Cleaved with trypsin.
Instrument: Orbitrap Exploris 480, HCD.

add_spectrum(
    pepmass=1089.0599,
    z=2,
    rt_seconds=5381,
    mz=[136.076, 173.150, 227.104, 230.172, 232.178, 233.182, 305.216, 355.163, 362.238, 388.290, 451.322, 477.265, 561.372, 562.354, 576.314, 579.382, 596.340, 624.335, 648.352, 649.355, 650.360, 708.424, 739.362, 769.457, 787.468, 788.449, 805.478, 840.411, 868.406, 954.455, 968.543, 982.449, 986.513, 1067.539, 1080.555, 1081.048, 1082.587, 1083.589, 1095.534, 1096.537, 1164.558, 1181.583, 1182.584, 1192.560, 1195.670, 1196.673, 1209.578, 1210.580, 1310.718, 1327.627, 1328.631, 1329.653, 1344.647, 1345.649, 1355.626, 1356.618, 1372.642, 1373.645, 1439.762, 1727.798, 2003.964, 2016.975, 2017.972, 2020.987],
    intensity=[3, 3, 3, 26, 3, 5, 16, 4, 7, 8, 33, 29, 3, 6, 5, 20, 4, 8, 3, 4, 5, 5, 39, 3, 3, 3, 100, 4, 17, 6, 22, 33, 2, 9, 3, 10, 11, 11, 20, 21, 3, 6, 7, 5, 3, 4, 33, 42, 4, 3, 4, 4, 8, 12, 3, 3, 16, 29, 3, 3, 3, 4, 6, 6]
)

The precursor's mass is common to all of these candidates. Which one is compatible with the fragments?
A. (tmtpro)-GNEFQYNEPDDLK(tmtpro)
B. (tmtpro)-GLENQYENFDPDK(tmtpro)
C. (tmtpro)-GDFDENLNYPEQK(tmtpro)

C fits best. Count of matched b and y ions: 2 for A, 2 for B and 16 for C.

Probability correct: 99%
Fragment annotation: y(1) (451.32), y(2) (579.38), y(3) (708.42), y(4) (805.48), y(5) (968.54), y(6) (1082.59), y(7) (1195.67), b(1) (362.24), b(2) (477.27), b(3) (624.34), b(4) (739.36), b(5) (868.41), b(6) (982.45), b(7) (1095.53), b(8) (1209.58), b(9) (1372.64), y(2)-H2O (561.37), y(2)-NH3 (562.35), y(4)-H2O (787.47), y(4)-NH3 (788.45), b(8)-NH3 (1192.56), b(9)-NH3 (1355.63), a(3) (596.34), a(5) (840.41), a(6) (954.46), a(7) (1067.54), a(8) (1181.58), a(9) (1344.65), precursor-NH3++ (1080.56), int PE (227.10), int PEQ (355.16), immonium Y (136.08), cleaved tag (305.22), y(6) M+1 (1083.59), b(7) M+1 (1096.54), a(8) M+1 (1182.58), y(7) M+1 (1196.67), b(8) M+1 (1210.58), a(9) M+1 (1345.65), b(9)-NH3 M+1 (1356.62)